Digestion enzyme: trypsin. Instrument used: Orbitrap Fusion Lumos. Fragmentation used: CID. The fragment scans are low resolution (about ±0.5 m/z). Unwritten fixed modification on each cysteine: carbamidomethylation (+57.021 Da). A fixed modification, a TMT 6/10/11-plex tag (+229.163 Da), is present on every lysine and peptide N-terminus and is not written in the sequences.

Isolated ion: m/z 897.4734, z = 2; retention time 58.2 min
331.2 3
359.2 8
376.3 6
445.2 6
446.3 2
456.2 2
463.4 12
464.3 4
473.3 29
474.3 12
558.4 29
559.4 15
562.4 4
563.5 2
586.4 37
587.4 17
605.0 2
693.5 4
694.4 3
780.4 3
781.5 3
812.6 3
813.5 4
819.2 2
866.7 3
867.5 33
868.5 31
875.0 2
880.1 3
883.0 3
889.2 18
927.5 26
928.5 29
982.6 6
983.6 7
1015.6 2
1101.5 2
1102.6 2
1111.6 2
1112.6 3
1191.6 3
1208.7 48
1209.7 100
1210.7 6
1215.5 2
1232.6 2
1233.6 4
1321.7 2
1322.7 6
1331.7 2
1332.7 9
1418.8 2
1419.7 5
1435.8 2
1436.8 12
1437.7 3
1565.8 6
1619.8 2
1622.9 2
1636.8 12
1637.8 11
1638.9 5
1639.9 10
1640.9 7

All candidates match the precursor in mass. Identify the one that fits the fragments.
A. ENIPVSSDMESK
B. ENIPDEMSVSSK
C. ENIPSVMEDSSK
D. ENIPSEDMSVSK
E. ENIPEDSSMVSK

Selected: E, ENIPEDSSMVSK.

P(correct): 0.99
Fragment matches:
331.2: a1+
359.2: b1+
376.3: y1+
456.2: b2-NH3+
463.4: y2+
464.3: y2+ isotope
473.3: b2+
474.3: b2+ isotope
558.4: a3+
562.4: y3+
563.5: y3+ isotope
586.4: b3+
587.4: b3+ isotope
605.0: y9++
693.5: y4+
780.4: y5+
812.6: b5+
867.5: y6+
927.5: b6+
982.6: y7+
1101.5: b8+
1111.6: y8+
1191.6: y9-NH3+
1208.7: y9+
1215.5: b9-NH3+
1232.6: b9+
1321.7: y10+
1331.7: b10+
1435.8: y11+